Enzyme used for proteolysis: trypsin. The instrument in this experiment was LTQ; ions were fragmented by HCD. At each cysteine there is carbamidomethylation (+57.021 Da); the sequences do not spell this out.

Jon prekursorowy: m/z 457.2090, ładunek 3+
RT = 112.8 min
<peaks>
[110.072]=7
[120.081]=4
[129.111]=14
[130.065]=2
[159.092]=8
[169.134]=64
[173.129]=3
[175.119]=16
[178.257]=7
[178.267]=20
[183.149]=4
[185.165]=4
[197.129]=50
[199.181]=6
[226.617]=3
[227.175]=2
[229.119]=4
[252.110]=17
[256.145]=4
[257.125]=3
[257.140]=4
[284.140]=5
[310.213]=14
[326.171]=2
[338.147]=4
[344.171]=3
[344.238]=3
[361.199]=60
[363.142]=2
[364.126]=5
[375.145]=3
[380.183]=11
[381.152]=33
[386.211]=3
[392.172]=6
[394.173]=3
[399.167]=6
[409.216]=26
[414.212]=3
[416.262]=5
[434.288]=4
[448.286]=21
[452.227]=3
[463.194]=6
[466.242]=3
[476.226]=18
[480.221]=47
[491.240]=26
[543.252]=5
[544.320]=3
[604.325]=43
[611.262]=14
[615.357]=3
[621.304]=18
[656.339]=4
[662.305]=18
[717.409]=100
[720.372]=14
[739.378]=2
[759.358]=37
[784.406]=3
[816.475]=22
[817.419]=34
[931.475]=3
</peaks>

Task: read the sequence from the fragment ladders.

Precursor m/z 457.2090 at 3+ works out to 1368.605 Da neutral mass.

From the C-terminus, the y series, with water plus one proton (19.018) as its origin:
y1 175.119: +156.101 = R
y2 361.199: +186.080 = W
y3 476.226: +115.027 = D
y4 662.305: +186.079 = W
y5 759.358: +97.053 = P
Last y ion to whole peptide (MH+): 610.25 = an open gap

b ions: N-terminus first, starting mass one proton (1.007):
b2 252.110: +251.103 = a gap that may be H + N (this step gives no order)
b3 381.152: +129.042 = E
b4 480.221: +99.069 = V
b5 611.262: +131.041 = M

The steps fix [gap 251.103]EVMPWDWR, where a mass stands for residues that they leave open.

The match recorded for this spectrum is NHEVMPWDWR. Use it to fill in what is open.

251.103 Da is NH, whose residues add up to 251.102.
Its calculated mass is 1368.603 Da, and the precursor gives 1368.605.

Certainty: 99%
Identified fragments:
361.199 → y(2)
480.221 → b(4)
759.358 → y(5)
381.152 → b(3)
662.305 → y(4)
476.226 → y(3)
252.110 → b(2)
175.119 → y(1)
611.262 → b(5)
380.183 → y(5)(2+)
159.092 → W immonium
110.072 → H immonium
463.194 → b(4)-17
399.167 → int. PWD
364.126 → b(3)-17
452.227 → a(4)
344.171 → y(2)-17
363.142 → b(3)-18